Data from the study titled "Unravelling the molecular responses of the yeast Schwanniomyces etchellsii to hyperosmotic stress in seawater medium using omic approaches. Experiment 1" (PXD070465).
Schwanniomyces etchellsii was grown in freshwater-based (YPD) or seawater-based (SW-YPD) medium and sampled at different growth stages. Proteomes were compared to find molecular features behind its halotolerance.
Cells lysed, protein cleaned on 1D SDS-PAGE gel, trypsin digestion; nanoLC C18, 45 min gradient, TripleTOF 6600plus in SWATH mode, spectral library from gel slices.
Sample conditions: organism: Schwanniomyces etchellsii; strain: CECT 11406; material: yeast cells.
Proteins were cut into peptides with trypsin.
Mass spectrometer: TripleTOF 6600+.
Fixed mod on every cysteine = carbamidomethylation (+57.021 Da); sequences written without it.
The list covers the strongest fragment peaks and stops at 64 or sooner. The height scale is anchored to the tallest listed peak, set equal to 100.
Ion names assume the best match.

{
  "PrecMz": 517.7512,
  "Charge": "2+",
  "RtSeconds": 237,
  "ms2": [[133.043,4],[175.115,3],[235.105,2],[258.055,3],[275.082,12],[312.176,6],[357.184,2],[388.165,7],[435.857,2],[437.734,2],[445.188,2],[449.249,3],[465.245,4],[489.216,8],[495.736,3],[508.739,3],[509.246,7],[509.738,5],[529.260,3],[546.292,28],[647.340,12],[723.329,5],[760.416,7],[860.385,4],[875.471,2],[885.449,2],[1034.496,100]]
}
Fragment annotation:
1034.496: precursor
546.292: y4
275.082: b2
647.340: y5
489.216: b4
388.165: b3
509.246: precursor-NH3 2+
760.416: y6
312.176: y2
723.329: b6
133.043: a1
860.385: b7
508.739: precursor-H2O 2+
258.055: b2-NH3
449.249: int. LTPH
529.260: y4-NH3
437.734: y7 2+
Assignment: CNLTPHHR
Assignment confidence: 0.99
Could also be: none found
Modifications: only the fixed ones
Chemical formula: C42H67N17O12S
Precursor error: +0.3 ppm
Intensity explained: 89%
Bond coverage: 6 of 7
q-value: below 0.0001
Residues whose order the peaks leave open: P5-H6